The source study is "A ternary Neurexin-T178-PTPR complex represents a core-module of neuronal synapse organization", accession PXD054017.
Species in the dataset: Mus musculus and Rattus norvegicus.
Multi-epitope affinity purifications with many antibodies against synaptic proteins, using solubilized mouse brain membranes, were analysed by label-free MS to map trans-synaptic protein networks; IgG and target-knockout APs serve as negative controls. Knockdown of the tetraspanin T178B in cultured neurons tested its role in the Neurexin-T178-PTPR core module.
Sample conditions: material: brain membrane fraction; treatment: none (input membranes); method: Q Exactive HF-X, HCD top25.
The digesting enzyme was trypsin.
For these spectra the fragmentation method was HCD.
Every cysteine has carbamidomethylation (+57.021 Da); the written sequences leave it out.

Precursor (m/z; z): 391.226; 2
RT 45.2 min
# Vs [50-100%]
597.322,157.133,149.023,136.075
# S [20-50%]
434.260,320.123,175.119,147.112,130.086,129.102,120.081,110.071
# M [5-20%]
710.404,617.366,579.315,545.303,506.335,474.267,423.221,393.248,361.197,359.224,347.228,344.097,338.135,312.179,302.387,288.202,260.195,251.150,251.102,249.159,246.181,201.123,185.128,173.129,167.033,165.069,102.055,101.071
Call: ALYSSIK (very strong, 99%)
Theoretical neutral mass: 780.4382 Da
Explained intensity: 59%
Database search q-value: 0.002
Matched peaks: 129.102: y1-H2O, 130.086: y1-NH3, 136.075: Y immonium, 147.112: y1, 157.133: a2, 173.129: SI-CO internal, 185.128: b2, 201.123: SI internal, 251.102: YS internal, 260.195: y2, 320.123: YSS-H2O internal, 338.135: YSS internal, 347.228: y3, 434.260: y4, 579.315: y5-H2O, 597.322: y5, 710.404: y6